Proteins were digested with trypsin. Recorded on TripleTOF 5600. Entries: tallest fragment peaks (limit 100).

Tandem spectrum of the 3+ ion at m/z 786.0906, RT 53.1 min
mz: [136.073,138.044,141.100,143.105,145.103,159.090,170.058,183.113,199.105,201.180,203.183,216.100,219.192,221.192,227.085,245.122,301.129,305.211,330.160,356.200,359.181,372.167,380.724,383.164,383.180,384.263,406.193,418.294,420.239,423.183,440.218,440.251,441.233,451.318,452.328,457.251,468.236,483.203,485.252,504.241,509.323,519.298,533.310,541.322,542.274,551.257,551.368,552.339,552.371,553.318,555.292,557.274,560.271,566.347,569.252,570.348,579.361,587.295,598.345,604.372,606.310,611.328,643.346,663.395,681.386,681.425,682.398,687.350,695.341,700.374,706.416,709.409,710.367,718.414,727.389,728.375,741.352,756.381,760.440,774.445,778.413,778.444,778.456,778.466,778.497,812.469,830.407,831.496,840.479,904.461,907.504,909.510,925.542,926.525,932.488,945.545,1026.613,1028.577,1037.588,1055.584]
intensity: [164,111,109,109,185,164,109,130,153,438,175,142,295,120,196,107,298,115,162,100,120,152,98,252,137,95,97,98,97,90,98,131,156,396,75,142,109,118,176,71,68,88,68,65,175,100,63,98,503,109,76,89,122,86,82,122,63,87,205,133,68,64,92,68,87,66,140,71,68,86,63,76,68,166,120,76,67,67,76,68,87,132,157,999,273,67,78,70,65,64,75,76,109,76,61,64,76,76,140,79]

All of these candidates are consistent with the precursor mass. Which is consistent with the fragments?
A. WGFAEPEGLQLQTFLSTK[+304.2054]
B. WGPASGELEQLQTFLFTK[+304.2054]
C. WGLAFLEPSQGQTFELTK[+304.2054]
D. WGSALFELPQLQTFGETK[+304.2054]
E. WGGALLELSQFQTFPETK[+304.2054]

Pick E, WGGALLELSQFQTFPETK[+304.2054]. Matched b and y ions per candidate: 2 for A, 2 for B, 2 for C, 3 for D and 10 for E.

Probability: 99%
Fragment ions:
* 159.09 = immonium W
* 301.13 = b3
* 372.17 = b4
* 380.72 = y4-H2O²⁺
* 451.32 = y1
* 485.25 = b5
* 552.37 = y2
* 570.35 = a6
* 598.35 = b6
* 663.40 = y3-H2O
* 681.43 = y3
* 727.39 = b7
* 760.44 = y4-H2O
* 778.47 = y4
* 812.47 = a8
* 840.48 = b8
* 907.50 = y5-H2O
* 925.54 = y5
* 1028.58 = y15²⁺